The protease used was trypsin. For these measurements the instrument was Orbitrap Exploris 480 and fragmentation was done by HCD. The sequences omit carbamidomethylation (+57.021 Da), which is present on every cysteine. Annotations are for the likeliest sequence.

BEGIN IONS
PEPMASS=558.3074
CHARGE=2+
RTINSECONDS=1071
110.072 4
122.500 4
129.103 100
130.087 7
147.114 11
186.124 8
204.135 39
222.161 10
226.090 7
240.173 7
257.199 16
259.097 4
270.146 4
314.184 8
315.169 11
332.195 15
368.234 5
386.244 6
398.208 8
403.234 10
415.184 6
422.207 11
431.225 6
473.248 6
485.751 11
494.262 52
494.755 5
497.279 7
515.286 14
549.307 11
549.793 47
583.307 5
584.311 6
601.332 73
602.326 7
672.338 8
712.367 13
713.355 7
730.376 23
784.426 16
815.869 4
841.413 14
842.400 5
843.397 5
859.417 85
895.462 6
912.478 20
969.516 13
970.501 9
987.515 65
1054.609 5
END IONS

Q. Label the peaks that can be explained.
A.
147.11: y1
204.14: y2
332.20: y3
403.23: y4
601.33: y6
730.38: y7
859.42: y8
987.52: y9
494.26: y9^2
257.20: b2
386.24: b3
515.29: b4
784.43: b7
912.48: b8
969.52: b9
129.10: y1-H2O
130.09: y1-NH3
186.12: y2-H2O
314.18: y3-H2O
315.17: y3-NH3
584.31: y6-NH3
712.37: y7-H2O
713.36: y7-NH3
841.41: y8-H2O
842.40: y8-NH3
970.50: y9-NH3
485.75: y9-NH3^2
240.17: b2-NH3
368.23: b3-H2O
497.28: b4-H2O
895.46: b8-NH3
549.31: prec-H2O^2
549.79: prec-NH3^2
270.15: internal PTA
398.21: internal PTAQ

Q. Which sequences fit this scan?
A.
1) KKEEPTAQGK: 0.99

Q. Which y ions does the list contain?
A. y1, y2, y3, y4, y6, y7, y8 and y9.

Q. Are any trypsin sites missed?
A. 2 found, after K1 and K2.